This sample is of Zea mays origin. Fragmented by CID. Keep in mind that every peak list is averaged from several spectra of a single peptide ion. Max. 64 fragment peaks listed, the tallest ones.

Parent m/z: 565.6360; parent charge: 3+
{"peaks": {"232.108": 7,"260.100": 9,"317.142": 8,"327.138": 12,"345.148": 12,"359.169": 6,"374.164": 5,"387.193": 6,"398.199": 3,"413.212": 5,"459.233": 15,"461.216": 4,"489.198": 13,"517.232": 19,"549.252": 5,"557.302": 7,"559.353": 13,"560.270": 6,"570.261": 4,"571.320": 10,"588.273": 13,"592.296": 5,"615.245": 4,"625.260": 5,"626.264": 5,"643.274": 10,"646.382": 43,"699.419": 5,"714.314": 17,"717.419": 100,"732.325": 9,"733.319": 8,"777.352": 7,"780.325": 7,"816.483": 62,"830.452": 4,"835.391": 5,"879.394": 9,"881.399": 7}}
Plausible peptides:
- VC[Carbamidomethyl]VTGASGFVASWLIK: 99%
Mods: carbamidomethylation on C2
Molecular formula: C78H123N19O21S
Explained intensity: 74%
Backbone bonds with an ion: 9 of 15
Stretches of unproven order: V1-C2, T4-G5, S7-G8, W13-K16
Peak identities:
- y6, 717.419
- y7, 816.483
- y5, 646.382
- b5, 517.232
- b8-H2O, 714.314
- b6, 588.273
- y4, 559.353
- internal-ASW-H2O, 327.138
- internal-ASW, 345.148
- b8, 732.325
- b9, 879.394
- b2, 260.100
- b8 13C, 733.319
- internal-TGAS, 317.142
- a2, 232.108
- internal-SWL, 387.193
- b3, 359.169
- a6, 560.270
- y6-H2O, 699.419
- b6-H2O, 570.261